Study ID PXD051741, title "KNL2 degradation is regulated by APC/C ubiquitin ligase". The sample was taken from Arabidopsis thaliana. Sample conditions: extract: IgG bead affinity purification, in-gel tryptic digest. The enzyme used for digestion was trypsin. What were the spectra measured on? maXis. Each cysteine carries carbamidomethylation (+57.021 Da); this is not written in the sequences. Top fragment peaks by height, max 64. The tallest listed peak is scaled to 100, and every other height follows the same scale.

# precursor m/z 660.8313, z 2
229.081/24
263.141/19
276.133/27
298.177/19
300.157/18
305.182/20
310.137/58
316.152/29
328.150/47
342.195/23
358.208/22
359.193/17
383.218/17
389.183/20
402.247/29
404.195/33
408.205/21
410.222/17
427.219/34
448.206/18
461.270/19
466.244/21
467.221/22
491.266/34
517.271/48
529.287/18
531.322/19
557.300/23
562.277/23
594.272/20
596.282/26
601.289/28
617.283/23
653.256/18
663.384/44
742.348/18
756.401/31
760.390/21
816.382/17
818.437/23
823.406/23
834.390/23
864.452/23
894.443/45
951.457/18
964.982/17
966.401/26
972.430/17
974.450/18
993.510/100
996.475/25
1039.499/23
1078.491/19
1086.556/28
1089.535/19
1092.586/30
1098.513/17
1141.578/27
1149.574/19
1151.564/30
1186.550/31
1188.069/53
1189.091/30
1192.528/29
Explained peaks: 305.18 is y(3)+; 491.27 is y(4)+; 823.41 is y(7)+; 894.44 is y(8)+; 993.51 is y(9)+; 1092.59 is y(10)+; 229.08 is b(2)+; 328.15 is b(3)+; 427.22 is b(4)+; 310.14 is b(3)-H2O+; 300.16 is a(3)+; 276.13 is internal-AGF; 404.20 is internal-AGFQ
Putative peptide: [Delta:H(2)C(2)]-DSVVAGFQWASK (prob. 0.85)
PTMs: an acetaldehyde adduct on the N-terminus
Monoisotopic mass: 1319.6510 Da
Precursor error: -2.2 ppm
Cleavages seen: 6 of 11